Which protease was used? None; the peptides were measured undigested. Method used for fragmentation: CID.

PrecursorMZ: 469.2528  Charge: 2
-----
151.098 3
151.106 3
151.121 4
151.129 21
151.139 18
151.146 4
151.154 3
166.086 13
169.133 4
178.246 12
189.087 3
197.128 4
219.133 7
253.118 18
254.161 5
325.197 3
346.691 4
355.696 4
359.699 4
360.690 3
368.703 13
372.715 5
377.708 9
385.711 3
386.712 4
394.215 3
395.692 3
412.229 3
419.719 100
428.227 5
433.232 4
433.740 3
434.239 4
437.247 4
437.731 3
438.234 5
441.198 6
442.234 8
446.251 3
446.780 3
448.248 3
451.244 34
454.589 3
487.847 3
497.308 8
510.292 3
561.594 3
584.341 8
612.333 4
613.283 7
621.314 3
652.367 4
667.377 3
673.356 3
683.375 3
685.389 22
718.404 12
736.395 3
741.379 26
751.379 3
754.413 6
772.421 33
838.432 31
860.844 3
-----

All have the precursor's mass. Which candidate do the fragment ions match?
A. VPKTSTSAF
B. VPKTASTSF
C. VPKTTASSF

B fits best.

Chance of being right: 99%
Matched peaks: 166.086 y1; 169.133 a2; 189.087 int ST; 197.128 b2; 253.118 y2; 377.708 b8-H2O++; 386.712 b8++; 419.719 y8++; 441.198 y4; 497.308 b5; 584.341 b6; 613.283 y6; 667.377 b7-H2O; 685.389 b7; 741.379 y7; 754.413 b8-H2O; 772.421 b8; 838.432 y8